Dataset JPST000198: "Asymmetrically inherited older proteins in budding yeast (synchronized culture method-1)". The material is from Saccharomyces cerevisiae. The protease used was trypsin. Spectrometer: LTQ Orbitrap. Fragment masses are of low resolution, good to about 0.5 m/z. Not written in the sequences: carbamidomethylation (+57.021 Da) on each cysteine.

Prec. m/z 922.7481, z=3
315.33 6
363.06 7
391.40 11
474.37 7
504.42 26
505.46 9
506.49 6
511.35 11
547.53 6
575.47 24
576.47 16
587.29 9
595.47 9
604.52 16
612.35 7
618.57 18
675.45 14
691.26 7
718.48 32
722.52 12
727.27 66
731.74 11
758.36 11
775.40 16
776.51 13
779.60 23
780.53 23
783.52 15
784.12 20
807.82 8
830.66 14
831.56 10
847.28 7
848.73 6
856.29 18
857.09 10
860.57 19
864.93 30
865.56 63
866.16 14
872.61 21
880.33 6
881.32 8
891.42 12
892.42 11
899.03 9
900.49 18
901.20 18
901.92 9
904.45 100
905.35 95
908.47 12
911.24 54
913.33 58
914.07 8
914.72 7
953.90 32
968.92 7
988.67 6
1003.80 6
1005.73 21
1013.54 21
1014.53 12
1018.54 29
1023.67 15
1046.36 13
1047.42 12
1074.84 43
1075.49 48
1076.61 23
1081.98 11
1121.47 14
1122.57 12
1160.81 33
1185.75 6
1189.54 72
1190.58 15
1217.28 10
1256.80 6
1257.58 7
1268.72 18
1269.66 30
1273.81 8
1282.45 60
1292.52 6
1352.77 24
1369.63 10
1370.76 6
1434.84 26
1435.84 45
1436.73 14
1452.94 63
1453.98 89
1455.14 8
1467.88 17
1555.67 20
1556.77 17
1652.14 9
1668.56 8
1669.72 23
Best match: LPENDCLYAIYDFEYEINGNEGK
How sure: confident, 99%
Mods: only the fixed ones
Molecular formula: C123H176N28O43S
Theoretical neutral mass: 2765.2167 Da
Mass error: +2.1 ppm
Matched intensity: 22%
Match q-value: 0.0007
Protein match: Cofilin (COF1, Q03048)
Protein's organism: Saccharomyces cerevisiae
Order not shown by the fragments: L1-Y8, A9-I10, F13-E14, N20-E21, G22-K23
Peaks accounted for: 315.33 is y3-H2O, 504.42 is y5, 505.46 is y5 iso1, 618.57 is y6, 860.57 is y8, 872.61 is b14++ or y15-H2O++, 881.32 is y15++, 953.90 is b15++, 988.67 is b8-NH3, 1018.54 is b16++, 1023.67 is y9, 1074.84 is b17++, 1160.81 is b19++, 1189.54 is b10, 1190.58 is b10 iso1, 1282.45 is b21++, 1352.77 is b11, 1467.88 is b12